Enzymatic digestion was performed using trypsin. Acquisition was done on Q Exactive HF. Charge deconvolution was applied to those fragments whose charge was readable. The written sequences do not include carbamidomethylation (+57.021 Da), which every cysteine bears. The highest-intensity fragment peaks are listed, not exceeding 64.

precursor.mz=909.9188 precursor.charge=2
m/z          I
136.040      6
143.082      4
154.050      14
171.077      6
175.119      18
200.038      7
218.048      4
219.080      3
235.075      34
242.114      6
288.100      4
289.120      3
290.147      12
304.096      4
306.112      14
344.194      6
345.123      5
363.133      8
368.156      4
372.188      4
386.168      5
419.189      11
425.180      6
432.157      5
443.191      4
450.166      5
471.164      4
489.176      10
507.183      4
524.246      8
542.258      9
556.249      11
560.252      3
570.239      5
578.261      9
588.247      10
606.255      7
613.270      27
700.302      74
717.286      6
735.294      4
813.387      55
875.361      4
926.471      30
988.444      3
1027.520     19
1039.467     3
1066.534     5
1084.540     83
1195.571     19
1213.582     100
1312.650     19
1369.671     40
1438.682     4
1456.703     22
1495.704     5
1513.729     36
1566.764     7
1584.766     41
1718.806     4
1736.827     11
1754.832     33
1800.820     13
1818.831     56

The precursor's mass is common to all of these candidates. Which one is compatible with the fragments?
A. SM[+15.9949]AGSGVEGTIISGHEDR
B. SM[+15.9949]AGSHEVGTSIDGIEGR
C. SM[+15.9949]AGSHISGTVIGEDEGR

Pick A, SM[+15.9949]AGSGVEGTIISGHEDR.

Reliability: firm
Ion assignments: 171.077 -> b(2)-CH4SO | 175.119 -> y(1) | 219.080 -> int(M[+15.9949]A) | 235.075 -> b(2) | 242.114 -> b(3)-CH4SO | 288.100 -> b(3)-H2O | 290.147 -> y(2) | 306.112 -> b(3) | 345.123 -> b(4)-H2O | 363.133 -> b(4) | 386.168 -> b(5)-CH4SO | 419.189 -> y(3) | 432.157 -> b(5)-H2O | 443.191 -> b(6)-CH4SO | 450.166 -> b(5) | 489.176 -> b(6)-H2O | 507.183 -> b(6) | 542.258 -> b(7)-CH4SO | 556.249 -> y(4) | 578.261 -> a(7) | 588.247 -> b(7)-H2O | 606.255 -> b(7) | 613.270 -> y(5) | 700.302 -> y(6) | 717.286 -> b(8)-H2O | 735.294 -> b(8) | 813.387 -> y(7) | 875.361 -> b(10)-H2O | 926.471 -> y(8) | 988.444 -> b(11)-H2O | 1027.520 -> y(9) | 1066.534 -> y(10)-H2O | 1084.540 -> y(10) | 1195.571 -> y(11)-H2O | 1213.582 -> y(11) | 1312.650 -> y(12) | 1369.671 -> y(13) | 1438.682 -> y(14)-H2O | 1456.703 -> y(14) | 1495.704 -> y(15)-H2O | 1513.729 -> y(15) | 1566.764 -> y(16)-H2O | 1584.766 -> y(16) | 1818.831 -> prec